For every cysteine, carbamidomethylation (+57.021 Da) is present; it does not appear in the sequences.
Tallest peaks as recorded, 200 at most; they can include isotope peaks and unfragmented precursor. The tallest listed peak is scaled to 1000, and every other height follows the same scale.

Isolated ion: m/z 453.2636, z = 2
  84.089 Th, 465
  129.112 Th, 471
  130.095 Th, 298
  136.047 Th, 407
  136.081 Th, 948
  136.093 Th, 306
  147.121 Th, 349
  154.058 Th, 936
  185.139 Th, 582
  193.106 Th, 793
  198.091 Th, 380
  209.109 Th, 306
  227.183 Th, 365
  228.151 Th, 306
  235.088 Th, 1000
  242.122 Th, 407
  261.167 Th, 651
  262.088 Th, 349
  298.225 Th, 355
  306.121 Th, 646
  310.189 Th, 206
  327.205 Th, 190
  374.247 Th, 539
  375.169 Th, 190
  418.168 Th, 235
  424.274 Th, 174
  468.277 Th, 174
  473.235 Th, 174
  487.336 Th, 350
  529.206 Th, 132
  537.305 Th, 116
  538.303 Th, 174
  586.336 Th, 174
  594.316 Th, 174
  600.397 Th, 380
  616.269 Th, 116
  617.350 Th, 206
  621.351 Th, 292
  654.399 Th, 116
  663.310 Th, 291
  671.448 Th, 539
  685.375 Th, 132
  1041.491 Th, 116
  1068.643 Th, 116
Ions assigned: 147.121 y1; 235.088 b2; 242.122 b3-CH4SO; 261.167 y2; 306.121 b3; 374.247 y3; 487.336 y4; 600.397 y5; 654.399 y6-NH3; 671.448 y6
Candidate sequences:
1. SM[+15.9949]AILLNK, 99%
Modified residues: oxidation on M2
Molecular formula: C39H72N10O12S
Calculated monoisotopic mass: 904.5052 Da
Precursor mass error: +8.2 ppm
Intensity explained: 32%
Backbone bonds with an ion: 6 of 7
Order not fixed by the main ion series: S1-M2

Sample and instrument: Recorded for this sample: organism: Helicobacter pylori. Enzyme used for proteolysis: trypsin.